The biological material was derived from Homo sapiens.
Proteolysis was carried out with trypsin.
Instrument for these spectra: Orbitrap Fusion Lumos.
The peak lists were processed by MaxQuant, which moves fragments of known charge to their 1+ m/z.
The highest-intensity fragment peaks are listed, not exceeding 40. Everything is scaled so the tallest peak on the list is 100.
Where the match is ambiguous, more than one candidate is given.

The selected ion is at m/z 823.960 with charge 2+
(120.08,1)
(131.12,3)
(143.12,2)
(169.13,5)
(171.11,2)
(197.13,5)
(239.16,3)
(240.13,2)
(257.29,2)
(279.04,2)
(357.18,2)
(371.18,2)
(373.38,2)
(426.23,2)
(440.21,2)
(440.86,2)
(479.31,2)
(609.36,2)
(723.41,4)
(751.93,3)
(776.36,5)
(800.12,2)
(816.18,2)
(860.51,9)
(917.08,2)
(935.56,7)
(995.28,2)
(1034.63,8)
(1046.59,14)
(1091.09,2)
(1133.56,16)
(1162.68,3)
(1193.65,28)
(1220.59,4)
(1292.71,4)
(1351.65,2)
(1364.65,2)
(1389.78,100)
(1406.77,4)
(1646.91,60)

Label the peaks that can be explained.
{"479.31": "y4+", "860.51": "y7+ +SQR[+10.0083]", "1046.59": "y8+ +W", "1193.65": "y9+ +F", "1389.78": "y11+ +PV", "751.93": "y12++ +I", "240.13": "b3-H2O+", "1646.91": "precursor+", "169.13": "internal PV-CO", "197.13": "internal PV", "120.08": "immonium F"}

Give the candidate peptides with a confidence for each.
#1 GSIPVFWSQR[+10.0083]PNLK[+8.0142] (prob. 0.99)